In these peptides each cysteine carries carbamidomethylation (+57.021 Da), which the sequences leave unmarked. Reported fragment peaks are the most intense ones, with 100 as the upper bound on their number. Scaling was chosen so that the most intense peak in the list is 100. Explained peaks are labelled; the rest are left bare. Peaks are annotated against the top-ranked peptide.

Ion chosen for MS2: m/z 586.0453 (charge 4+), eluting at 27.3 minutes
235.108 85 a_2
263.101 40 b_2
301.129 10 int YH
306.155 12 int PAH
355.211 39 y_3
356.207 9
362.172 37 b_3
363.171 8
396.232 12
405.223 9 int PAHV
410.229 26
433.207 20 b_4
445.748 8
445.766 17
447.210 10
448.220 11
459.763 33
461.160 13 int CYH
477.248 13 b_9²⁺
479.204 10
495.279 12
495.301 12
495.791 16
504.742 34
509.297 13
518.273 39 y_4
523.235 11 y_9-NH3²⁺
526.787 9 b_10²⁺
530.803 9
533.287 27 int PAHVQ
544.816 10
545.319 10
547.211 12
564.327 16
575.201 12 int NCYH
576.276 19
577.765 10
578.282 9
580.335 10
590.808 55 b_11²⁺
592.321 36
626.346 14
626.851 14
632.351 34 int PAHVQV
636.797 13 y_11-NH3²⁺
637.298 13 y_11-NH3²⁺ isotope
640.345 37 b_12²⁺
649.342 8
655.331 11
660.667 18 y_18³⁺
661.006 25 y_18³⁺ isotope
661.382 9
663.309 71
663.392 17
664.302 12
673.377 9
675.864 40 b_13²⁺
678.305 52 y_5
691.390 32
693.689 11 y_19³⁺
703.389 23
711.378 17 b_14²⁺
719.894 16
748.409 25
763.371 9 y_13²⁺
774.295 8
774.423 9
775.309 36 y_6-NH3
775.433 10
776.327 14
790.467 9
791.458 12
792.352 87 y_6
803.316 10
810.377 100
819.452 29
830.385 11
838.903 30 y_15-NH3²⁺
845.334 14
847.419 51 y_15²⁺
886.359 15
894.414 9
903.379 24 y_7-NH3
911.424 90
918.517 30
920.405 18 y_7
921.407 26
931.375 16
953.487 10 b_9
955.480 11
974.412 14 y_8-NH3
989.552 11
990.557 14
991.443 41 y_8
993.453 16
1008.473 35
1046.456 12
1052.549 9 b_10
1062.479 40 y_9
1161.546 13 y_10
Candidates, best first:
* DFVASKPAHVQVAAQNCYHAK - 0.99
Modified residues: only the fixed ones
Mass error: +3.7 ppm
Bond coverage: 15 of 20
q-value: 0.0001

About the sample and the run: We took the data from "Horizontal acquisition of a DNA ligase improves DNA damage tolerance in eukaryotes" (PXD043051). Taxonomy: Adineta vaga. Conditions of this sample: material: whole animal soluble protein extract. enzyme=trypsin. For these measurements the instrument was timsTOF Pro.